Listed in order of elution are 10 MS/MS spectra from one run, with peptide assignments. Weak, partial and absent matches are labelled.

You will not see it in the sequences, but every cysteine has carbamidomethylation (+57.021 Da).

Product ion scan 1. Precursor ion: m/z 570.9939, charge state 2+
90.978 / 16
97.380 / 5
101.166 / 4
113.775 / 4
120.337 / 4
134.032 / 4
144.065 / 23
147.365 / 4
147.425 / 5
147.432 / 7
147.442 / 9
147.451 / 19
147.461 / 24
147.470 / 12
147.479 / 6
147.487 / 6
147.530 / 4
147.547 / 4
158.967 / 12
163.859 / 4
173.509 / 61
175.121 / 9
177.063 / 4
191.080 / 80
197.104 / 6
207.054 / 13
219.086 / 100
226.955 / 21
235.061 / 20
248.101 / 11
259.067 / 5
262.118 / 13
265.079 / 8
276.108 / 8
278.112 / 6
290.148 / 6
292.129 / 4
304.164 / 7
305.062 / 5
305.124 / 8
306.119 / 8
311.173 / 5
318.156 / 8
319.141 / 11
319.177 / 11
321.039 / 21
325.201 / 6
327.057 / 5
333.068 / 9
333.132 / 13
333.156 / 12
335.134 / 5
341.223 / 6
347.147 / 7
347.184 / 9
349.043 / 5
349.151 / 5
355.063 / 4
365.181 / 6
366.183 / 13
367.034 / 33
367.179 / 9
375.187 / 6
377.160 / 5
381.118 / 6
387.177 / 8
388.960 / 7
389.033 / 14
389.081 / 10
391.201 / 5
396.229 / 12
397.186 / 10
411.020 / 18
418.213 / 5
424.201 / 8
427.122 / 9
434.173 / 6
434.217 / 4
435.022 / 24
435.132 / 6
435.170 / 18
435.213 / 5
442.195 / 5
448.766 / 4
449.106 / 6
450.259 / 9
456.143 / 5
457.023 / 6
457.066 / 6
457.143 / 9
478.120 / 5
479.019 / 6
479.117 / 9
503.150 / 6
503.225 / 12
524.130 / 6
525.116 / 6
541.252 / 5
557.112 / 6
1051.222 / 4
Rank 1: no confident match
Measured neutral mass: 1139.973 Da

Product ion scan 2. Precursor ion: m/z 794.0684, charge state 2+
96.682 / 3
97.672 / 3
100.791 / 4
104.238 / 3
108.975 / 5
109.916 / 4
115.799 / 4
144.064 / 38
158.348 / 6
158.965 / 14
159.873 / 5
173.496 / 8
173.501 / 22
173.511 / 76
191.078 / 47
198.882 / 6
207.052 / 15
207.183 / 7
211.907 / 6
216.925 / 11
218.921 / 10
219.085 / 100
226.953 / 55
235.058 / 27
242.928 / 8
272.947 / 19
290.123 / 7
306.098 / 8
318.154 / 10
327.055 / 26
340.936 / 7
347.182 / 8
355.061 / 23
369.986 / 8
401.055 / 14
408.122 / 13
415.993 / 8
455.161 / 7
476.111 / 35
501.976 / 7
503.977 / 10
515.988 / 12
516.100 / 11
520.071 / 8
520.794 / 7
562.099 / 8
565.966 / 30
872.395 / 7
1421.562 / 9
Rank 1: no peptide assigned
Measured neutral mass: 1586.122 Da

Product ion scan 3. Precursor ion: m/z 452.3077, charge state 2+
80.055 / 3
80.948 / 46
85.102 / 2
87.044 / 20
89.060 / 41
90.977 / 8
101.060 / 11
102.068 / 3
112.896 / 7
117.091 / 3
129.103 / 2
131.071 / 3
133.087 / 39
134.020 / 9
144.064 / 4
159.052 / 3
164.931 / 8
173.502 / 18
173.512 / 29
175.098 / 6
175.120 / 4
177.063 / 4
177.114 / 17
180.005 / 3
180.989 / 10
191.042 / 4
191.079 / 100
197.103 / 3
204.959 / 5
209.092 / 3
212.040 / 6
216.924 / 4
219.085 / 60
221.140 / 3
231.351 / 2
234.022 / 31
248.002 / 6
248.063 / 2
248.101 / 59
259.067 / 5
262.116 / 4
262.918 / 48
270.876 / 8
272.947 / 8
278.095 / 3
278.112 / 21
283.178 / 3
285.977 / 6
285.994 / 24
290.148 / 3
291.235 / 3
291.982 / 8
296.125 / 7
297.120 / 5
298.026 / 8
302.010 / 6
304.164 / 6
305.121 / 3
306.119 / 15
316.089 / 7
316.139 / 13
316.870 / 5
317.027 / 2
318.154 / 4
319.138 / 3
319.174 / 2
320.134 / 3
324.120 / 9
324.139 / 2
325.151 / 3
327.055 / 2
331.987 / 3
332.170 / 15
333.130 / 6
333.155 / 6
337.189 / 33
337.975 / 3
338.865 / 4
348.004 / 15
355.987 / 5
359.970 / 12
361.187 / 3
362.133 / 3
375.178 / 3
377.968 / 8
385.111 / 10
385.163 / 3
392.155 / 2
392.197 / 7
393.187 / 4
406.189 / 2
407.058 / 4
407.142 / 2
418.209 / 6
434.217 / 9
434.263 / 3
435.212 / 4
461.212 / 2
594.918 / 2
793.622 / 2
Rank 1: unassigned
Measured neutral mass: 902.601 Da

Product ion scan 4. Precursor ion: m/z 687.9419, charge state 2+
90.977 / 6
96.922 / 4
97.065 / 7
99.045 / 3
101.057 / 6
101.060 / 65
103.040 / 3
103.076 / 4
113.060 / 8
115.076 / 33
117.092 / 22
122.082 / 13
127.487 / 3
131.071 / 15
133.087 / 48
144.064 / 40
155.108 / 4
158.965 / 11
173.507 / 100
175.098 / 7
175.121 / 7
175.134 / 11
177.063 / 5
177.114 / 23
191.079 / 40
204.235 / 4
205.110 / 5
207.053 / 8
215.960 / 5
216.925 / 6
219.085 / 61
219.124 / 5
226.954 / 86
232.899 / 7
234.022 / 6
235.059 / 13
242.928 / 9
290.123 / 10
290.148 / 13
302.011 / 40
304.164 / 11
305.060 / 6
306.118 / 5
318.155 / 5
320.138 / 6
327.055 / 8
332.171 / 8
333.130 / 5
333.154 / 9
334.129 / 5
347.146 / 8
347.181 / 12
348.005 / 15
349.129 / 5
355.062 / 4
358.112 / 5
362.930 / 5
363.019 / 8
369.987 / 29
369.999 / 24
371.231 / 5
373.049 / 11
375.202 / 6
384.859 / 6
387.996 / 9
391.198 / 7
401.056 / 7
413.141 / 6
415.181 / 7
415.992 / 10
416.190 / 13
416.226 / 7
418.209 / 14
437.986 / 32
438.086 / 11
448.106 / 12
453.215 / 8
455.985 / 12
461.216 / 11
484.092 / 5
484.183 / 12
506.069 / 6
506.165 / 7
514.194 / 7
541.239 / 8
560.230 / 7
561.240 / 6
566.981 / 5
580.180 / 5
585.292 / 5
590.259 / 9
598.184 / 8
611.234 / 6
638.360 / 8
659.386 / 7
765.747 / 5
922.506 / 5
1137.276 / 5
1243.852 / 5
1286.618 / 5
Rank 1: unknown
Measured neutral mass: 1373.869 Da

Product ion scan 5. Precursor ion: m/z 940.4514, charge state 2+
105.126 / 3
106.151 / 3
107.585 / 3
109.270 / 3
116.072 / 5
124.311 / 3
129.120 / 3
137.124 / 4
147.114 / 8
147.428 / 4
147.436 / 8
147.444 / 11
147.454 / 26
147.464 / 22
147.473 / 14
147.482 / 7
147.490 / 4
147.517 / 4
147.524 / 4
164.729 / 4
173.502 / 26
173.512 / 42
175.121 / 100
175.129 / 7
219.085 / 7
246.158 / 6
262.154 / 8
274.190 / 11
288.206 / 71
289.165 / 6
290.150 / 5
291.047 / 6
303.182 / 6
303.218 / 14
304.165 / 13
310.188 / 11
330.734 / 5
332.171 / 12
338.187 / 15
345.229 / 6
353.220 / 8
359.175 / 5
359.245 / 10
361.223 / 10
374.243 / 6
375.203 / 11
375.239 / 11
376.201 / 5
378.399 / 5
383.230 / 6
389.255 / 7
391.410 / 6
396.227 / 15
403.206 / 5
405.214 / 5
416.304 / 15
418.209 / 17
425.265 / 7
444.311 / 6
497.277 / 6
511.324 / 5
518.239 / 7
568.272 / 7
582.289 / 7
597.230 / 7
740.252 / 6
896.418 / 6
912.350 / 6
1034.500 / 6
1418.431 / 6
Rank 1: not identified
Measured neutral mass: 1878.888 Da

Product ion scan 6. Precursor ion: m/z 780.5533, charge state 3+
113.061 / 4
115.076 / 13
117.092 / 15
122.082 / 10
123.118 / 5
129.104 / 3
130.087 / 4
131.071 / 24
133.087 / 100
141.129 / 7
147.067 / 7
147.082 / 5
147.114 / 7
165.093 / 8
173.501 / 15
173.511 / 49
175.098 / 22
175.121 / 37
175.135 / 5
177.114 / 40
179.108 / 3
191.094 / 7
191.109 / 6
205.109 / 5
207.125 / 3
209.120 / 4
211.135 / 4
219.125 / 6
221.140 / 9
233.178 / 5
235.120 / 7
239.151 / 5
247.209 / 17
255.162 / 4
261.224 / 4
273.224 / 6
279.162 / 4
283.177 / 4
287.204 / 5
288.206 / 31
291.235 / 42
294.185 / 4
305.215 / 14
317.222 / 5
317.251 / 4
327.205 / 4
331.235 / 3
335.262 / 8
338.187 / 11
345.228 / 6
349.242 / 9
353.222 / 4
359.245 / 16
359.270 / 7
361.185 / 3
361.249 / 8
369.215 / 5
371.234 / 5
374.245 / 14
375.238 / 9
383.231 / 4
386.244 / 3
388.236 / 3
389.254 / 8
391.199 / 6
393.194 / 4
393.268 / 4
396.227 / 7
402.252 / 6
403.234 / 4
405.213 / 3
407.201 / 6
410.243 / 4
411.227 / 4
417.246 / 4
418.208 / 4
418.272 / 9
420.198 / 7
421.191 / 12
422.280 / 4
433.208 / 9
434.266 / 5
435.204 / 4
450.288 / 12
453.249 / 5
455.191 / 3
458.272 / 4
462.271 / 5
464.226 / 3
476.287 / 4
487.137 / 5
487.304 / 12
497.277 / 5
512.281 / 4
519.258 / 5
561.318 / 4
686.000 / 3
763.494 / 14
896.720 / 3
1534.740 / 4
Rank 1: unidentified
Measured neutral mass: 2338.638 Da

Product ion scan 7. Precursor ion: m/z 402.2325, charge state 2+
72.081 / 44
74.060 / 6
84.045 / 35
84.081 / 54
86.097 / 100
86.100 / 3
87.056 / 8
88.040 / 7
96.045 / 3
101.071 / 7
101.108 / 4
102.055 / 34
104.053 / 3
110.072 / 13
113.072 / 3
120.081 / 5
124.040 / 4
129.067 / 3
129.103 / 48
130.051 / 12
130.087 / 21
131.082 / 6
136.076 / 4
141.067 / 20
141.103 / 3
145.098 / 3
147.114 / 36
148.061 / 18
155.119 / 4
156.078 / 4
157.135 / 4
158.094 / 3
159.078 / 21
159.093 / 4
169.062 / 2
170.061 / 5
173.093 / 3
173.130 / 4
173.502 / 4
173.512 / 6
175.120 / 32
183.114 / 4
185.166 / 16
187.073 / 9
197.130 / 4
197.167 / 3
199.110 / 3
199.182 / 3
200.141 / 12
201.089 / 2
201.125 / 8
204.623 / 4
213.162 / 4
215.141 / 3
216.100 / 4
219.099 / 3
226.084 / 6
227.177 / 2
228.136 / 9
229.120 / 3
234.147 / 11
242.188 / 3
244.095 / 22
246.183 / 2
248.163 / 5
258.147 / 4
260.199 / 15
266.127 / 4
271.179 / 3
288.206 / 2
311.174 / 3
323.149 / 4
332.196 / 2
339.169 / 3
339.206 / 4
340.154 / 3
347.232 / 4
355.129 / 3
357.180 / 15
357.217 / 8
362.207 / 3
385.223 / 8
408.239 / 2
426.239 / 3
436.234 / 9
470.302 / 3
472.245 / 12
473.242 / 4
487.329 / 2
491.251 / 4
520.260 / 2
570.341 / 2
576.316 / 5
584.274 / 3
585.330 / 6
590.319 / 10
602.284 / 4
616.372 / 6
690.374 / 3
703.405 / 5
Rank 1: LDVEVTK
Reliability: low, 45%
Measured neutral mass: 802.450 Da
Identified fragments: 147.114: y1; 248.163: y2; 347.232: y3; 690.374: y6; 229.120: b2; 129.103: y1-H2O; 130.087: y1-NH3; 201.125: a2; 72.081: Imm-V; 74.060: Imm-T; 84.045: Imm-E-H2O; 84.081: Imm-K-NH3; 86.097: Imm-L/I; 88.040: Imm-D; 101.108: Imm-K; 102.055: Imm-E

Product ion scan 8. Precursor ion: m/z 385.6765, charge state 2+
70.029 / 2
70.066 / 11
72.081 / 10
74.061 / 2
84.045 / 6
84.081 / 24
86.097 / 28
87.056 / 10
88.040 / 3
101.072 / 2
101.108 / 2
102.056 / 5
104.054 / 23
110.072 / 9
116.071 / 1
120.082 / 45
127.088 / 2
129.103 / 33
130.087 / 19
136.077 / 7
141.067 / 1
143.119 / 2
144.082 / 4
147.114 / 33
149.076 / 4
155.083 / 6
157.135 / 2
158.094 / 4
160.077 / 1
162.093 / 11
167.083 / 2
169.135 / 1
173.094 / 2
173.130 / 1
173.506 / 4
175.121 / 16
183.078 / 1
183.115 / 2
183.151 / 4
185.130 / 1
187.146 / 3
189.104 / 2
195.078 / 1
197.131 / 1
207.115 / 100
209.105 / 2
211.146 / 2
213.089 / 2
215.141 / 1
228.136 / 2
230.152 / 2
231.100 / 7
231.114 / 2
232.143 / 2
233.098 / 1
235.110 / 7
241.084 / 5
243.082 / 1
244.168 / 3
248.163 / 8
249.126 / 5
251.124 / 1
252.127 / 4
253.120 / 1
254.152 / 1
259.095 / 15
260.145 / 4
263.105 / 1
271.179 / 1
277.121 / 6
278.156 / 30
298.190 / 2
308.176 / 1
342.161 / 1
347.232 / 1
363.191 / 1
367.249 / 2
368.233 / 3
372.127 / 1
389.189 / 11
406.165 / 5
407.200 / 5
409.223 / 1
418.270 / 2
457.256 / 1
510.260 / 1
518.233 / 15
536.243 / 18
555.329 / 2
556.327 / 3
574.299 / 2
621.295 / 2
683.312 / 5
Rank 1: unassigned
Measured neutral mass: 769.338 Da

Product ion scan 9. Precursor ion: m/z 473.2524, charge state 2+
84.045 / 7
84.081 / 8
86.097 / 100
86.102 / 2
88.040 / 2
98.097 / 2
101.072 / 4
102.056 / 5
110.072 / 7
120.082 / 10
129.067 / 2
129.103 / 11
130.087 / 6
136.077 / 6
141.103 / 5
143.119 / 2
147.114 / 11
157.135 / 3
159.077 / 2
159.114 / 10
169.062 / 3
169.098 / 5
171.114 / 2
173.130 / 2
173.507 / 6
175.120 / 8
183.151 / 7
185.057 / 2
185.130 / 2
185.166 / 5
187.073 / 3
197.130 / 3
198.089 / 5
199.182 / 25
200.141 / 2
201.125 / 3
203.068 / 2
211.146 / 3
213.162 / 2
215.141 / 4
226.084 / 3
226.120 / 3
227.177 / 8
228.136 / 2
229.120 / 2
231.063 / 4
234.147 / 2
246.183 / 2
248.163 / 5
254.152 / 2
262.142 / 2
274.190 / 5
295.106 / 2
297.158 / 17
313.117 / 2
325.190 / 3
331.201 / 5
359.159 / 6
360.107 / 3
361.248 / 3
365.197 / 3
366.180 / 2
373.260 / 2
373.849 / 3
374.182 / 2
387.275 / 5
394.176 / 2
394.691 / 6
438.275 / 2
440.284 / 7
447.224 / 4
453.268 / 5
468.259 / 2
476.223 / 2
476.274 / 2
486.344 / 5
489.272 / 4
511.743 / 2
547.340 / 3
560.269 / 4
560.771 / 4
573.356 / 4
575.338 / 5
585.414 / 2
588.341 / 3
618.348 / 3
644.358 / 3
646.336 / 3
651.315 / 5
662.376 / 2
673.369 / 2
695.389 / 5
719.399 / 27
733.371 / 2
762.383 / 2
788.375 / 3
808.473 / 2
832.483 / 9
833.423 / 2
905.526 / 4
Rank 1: no confident match
Measured neutral mass: 944.490 Da

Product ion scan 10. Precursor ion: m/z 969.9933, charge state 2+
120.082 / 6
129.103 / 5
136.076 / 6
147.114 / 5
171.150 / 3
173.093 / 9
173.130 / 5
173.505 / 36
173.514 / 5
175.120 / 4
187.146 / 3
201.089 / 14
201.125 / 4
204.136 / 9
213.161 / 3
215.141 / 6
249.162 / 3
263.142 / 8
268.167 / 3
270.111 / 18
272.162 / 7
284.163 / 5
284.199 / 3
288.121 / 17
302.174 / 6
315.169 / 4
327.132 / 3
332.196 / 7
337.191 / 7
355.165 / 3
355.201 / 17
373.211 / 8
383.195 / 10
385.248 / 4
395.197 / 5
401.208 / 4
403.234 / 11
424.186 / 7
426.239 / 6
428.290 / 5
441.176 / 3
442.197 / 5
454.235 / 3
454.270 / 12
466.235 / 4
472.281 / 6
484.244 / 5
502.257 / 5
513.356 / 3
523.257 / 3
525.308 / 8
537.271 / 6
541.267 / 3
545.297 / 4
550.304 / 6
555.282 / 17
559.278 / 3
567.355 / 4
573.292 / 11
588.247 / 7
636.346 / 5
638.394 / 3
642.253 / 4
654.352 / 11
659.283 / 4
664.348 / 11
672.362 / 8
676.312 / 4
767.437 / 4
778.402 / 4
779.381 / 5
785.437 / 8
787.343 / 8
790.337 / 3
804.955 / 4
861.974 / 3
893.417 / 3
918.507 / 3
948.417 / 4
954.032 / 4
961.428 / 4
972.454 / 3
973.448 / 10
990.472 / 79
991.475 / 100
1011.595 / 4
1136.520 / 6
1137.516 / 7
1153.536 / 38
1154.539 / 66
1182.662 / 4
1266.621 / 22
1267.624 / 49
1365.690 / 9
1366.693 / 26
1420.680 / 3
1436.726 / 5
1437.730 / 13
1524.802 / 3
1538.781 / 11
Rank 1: no confident match
Measured neutral mass: 1937.972 Da
Part of the spectrum fits: AESITAVLYPNDNFAQGK, charge 2, m/z 969.49; its peaks: 147.114: y1; 201.089: b2; 204.136: y2; 288.121: b3; 573.292: b6; 785.437: b8; 893.417: y8; 1436.726: y13

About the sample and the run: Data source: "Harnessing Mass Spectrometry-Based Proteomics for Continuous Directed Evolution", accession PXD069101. Sample species: Saccharomyces cerevisiae. Yeast OrthoRep populations carrying the Arabidopsis methionine synthases AtMS1 or AtMS2 were continuously evolved under rising selenomethionine in methionine-free medium. Label-free untargeted proteomics compared evolved with unevolved (starter) populations of each enzyme to assess target enzyme abundance and host methionine metabolic adaptation. Enzyme used for proteolysis: trypsin. Fragmentation technique: HCD.